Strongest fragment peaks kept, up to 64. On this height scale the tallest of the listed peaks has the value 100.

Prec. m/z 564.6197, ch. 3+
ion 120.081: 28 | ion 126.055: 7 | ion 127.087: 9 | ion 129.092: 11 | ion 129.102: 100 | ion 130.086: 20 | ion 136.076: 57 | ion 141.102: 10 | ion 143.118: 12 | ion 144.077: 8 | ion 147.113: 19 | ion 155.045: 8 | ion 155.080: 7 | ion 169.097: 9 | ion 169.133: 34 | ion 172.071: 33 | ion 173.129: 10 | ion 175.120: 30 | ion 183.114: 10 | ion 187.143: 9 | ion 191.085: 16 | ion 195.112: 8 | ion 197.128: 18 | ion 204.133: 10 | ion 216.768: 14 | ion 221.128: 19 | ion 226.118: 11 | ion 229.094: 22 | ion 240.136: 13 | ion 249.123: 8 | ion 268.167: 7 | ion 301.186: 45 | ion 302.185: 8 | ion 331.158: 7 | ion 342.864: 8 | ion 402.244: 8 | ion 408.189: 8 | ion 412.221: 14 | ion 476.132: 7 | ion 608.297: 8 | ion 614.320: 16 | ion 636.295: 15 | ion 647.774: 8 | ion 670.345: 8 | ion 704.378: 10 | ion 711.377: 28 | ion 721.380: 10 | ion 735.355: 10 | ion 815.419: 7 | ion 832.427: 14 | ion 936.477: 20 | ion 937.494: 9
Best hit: NGGLM[Oxidation]APVGGTYKEPGK - high, 90%
Modifications: oxidation on M5 | Formula: C73H118N20O24S | Neutral mass: 1690.837 Da | Cleavage: one end was not made by the enzyme
What each peak is:
m/z 129.10: y1-H2O
m/z 130.09: y1-NH3
m/z 136.08: imm(Y)
m/z 144.08: a2
m/z 147.11: y1
m/z 155.05: b2-NH3
m/z 172.07: b2
m/z 204.13: y2
m/z 229.09: b3
m/z 268.17: int. APV
m/z 301.19: y3
m/z 412.22: y4-H2O
m/z 721.38: y6
m/z 936.48: y9

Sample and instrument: Experimental condition: material: conidial surface peptides (trypsin shaving); medium: potato dextrose agar. Proteins were cut into peptides with trypsin. The mass spectrometer was Q Exactive HF.